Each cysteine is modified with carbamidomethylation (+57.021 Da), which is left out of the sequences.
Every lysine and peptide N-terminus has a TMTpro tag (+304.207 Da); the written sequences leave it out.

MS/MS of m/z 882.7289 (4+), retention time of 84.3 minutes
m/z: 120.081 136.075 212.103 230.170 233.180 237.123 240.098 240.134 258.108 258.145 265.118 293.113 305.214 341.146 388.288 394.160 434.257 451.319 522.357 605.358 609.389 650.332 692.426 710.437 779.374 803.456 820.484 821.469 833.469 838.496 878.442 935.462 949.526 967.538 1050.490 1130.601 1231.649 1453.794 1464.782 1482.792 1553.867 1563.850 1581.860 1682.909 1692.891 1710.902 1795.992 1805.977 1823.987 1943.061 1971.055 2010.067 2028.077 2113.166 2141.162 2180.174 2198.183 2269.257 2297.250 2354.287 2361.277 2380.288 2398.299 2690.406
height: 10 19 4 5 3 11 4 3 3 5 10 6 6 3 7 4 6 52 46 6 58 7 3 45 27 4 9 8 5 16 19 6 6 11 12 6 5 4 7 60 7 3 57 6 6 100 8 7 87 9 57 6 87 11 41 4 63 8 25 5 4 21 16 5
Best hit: ESEEVGDKVELFGLGVTYEQTSAK (confident, 99%)
PTMs: only the fixed ones
Formula: C138[13C]21H254N30[15N]6O52
Theoretical neutral mass: 3526.8864 Da
Cleavages seen: 22 of 23
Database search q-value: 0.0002
Species: Rattus norvegicus
Measured neutral mass: 3526.886 Da
Ion assignments: imm. F at 120.08 | imm. Y at 136.08 | internal TY-CO at 237.12 | internal EQ-H2O at 240.10 | internal GVT-H2O at 240.13 | internal EQ at 258.11 | internal GVT at 258.15 | internal TY at 265.12 | internal YE at 293.11 | tag ion at 305.21 | internal TYE at 394.16 | b1 at 434.26 | y1 at 451.32 | y2 at 522.36 | internal GDK at 605.36 | y3 at 609.39 | b3 at 650.33 | y4-H2O at 692.43 | y4 at 710.44 | b4 at 779.37 | y5-H2O at 820.48 | y5-NH3 at 821.47 | y5 at 838.50 | b5 at 878.44 | b6 at 935.46 | y6-H2O at 949.53 | y6 at 967.54 | b7 at 1050.49 | y7 at 1130.60 | y8 at 1231.65 | b8-H2O at 1464.78 | b8 at 1482.79 | a9 at 1553.87 | b9-H2O at 1563.85 | b9 at 1581.86 | a10 at 1682.91 | b10-H2O at 1692.89 | b10 at 1710.90 | a11 at 1795.99 | b11-H2O at 1805.98 | b11 at 1823.99 | a12 at 1943.06 | b12 at 1971.06 | b13-H2O at 2010.07 | b13 at 2028.08 | a14 at 2113.17 | b14 at 2141.16 | b15-H2O at 2180.17 | b15 at 2198.18 | a16 at 2269.26 | b16 at 2297.25 | b17-H2O at 2380.29 | b17 at 2398.30 | b19 at 2690.41

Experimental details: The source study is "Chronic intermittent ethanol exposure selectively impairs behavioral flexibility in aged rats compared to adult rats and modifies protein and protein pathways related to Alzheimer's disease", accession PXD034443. The sample was obtained from Rattus norvegicus. Recorded for this sample: material: hippocampus; time: aged (70 weeks old at start); tmt mix: ethanol gavage and water gavage rats; fraction: 23. Peptides were generated by digestion with trypsin. Measured on Q Exactive HF.